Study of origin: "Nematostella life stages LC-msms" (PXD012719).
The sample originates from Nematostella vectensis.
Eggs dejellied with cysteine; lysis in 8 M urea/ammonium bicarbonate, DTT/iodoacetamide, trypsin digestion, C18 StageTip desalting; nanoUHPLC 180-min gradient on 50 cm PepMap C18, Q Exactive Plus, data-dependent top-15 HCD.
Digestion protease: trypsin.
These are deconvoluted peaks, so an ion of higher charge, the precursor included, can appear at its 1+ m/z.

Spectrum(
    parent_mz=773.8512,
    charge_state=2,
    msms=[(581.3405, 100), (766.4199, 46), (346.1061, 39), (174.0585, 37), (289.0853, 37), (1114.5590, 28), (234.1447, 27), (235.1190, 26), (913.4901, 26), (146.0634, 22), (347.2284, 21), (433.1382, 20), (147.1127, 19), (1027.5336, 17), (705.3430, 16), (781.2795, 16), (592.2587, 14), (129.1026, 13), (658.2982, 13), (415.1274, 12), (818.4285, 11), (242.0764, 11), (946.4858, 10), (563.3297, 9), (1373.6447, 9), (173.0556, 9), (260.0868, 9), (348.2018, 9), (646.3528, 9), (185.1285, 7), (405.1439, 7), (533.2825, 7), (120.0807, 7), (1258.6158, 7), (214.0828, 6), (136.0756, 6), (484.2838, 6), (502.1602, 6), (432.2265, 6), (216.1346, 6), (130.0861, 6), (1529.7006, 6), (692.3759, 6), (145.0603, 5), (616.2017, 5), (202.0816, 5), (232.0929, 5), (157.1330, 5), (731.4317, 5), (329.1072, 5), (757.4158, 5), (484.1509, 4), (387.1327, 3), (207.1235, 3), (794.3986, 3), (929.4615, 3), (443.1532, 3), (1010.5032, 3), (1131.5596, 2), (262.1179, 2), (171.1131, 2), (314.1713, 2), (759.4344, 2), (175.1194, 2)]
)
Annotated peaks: 147.11 is y1 +K; 234.14 is y2 +S; 347.23 is y3 +L; 484.28 is y4 +H; 581.34 is y5 +P; 766.42 is y7 +GQ; 913.49 is y8 +F; 1027.53 is y9 +N; 1114.56 is y10 +S; 1258.62 is y12 +GS; 1373.64 is y13 +D; 174.06 is b1 +(ac)-M; 289.09 is b2 +D; 346.11 is b3 +G; 433.14 is b4 +S; 781.28 is b7 +SNF; 129.10 is y1-H2O; 130.09 is y1-NH3; 216.13 is y2-H2O; 563.33 is y5-H2O; 692.38 is y6-NH3; 1010.50 is y9-NH3; 415.13 is b4-H2O; 502.16 is b5-H2O; 616.20 is b6-H2O; 146.06 is a1; 405.14 is a4; 145.06 is internal GS; 173.06 is internal DG; 202.08 is internal SN; 207.12 is internal PH-CO; 214.08 is internal GSS-H2O; 232.09 is internal GSS; 235.12 is internal PH; 242.08 is internal DGS-H2O; 260.09 is internal DGS; 262.12 is internal NF; 348.20 is internal PHL; 120.08 is imm(F)
Interpretation: (ac)-MDGSSNFGQPHLSK
Posterior probability: 99%
Mods: acetylation on the N-terminus | Molecular formula: C65H99N19O23S | Error: -0.2 ppm | Intensity explained: 81% | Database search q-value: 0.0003 | Observed mass: 1545.688 Da | Residues the ladder does not order: G8-Q9